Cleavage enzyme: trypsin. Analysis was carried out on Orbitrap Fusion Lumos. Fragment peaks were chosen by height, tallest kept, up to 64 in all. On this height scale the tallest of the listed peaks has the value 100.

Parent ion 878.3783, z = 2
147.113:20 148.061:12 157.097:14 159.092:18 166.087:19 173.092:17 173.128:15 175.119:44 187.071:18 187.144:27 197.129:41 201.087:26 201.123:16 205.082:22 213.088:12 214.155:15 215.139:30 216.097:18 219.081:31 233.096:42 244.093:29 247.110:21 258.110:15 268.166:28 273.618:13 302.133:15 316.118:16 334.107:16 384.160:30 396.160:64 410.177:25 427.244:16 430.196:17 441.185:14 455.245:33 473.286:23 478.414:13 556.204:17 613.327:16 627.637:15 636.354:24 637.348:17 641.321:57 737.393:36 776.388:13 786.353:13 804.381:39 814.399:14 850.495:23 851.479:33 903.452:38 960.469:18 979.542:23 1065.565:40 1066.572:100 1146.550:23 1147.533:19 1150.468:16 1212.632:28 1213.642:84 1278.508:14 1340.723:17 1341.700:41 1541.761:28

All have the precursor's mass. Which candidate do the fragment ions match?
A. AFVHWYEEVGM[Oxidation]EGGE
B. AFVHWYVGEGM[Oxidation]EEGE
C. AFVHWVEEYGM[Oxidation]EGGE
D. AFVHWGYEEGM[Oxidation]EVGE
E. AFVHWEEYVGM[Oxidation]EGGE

B. For the b and y ions, the match counts are 5 for A, 8 for B, 4 for C, 4 for D and 4 for E.

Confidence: 0.90
Interpreted peaks: 641.321 = b5; 804.381 = b6; 903.452 = b7; 455.245 = b4; 1146.550 = b10; 205.082 = y2; 960.469 = b8; 187.071 = y2-H2O; 159.092 = immonium W; 613.327 = a5; 316.118 = y3-H2O; 427.244 = a4; 776.388 = a6; 148.061 = y1